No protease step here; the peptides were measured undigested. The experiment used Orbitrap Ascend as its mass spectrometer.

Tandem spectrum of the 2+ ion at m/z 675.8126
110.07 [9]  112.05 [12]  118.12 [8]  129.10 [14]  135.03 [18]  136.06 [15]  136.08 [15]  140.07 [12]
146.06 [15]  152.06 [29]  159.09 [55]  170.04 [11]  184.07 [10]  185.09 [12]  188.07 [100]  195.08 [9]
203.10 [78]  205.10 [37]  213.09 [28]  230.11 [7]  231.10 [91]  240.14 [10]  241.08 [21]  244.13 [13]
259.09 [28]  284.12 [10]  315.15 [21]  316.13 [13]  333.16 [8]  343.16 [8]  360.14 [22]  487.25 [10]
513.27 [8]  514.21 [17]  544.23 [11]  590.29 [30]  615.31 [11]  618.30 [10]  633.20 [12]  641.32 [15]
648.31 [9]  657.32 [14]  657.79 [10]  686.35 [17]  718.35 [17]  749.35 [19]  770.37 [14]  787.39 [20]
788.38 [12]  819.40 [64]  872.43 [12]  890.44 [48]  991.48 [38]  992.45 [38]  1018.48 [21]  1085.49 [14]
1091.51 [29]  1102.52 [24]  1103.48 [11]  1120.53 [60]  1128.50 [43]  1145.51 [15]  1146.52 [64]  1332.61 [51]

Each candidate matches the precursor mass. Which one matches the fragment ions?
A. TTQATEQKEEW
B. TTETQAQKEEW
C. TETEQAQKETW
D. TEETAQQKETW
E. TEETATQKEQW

Option: E; peptide: TEETATQKEQW.

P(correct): 0.99
Fragment assignments:
205.10  y1
333.16  y2
590.29  y4
718.35  y5
819.40  y6
890.44  y7
991.48  y8
1120.53  y9
231.10  b2
360.14  b3
1018.48  b9
315.15  y2-18
316.13  y2-17
872.43  y7-18
1102.52  y9-18
213.09  b2-18
514.21  b5-18
203.10  a2
230.11  TQ internal
241.08  EE-18 internal
259.09  EE internal
159.09  imm(W)